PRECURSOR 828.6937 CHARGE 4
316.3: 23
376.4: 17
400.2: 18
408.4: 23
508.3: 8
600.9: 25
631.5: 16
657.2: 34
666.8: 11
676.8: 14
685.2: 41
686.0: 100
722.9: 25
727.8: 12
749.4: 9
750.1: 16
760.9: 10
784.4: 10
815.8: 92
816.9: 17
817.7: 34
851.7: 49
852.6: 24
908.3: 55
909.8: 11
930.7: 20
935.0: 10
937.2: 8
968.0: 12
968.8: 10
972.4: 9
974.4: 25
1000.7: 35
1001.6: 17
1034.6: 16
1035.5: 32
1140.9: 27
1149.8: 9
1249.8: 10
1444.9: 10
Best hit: (+229.16)-LASGGWDNAVMLWALQGPTVEAPSPASK(+229.16)
How sure: 0.90
Calculated mass: 3310.7426 Da
Error: +0.9 ppm
Intensity explained: 47%
Bond coverage: 10 of 27
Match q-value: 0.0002
From protein: Ribosome biogenesis protein YTM1 (PAPYR_5382, A0ABQ8UKU6)
Measured neutral mass: 3310.746 Da
Stretches of unproven order: L1-V10, M11-L12, W13-A14, P18-V20, E21-A22, P23-S24, P25-S27
Identified fragments:
316.3: 23 <y4++>
376.4: 17 <y1+>
400.2: 18 <unknown>
408.4: 23 <y6++>
508.3: 8 <y8++>
600.9: 25 <b10++>
631.5: 16 <y4+>
657.2: 34 <y11++>
666.8: 11 <unknown>
676.8: 14 <unknown>
685.2: 41 <unknown>
686.0: 100 <unknown>
722.9: 25 <b12++>
727.8: 12 <unknown>
749.4: 9 <y13++>
750.1: 16 <unknown>
760.9: 10 <unknown>
784.4: 10 <unknown>
815.8: 92 <y6+ or b13++>
816.9: 17 <unknown>
817.7: 34 <unknown>
851.7: 49 <b14++>
852.6: 24 <unknown>
908.3: 55 <b15++>
909.8: 11 <unknown>
930.7: 20 <unknown>
935.0: 10 <y16++>
937.2: 8 <unknown>
968.0: 12 <unknown>
968.8: 10 <unknown>
972.4: 9 <b16++>
974.4: 25 <unknown>
1000.7: 35 <b17++>
1001.6: 17 <unknown>
1034.6: 16 <unknown>
1035.5: 32 <unknown>
1140.9: 27 <unknown>
1149.8: 9 <unknown>
1249.8: 10 <unknown>
1444.9: 10 <b12+>

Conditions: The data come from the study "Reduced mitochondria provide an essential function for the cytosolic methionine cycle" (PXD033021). Sample source (organism): Paratrimastix pyriformis. Experimental condition: material: cells; tmt channels: differential centrifugation subcellular fractions (LOPIT). Cleaved with trypsin. Acquisition: CID on Orbitrap Fusion. MS2 resolution: low (0.5 m/z tolerance).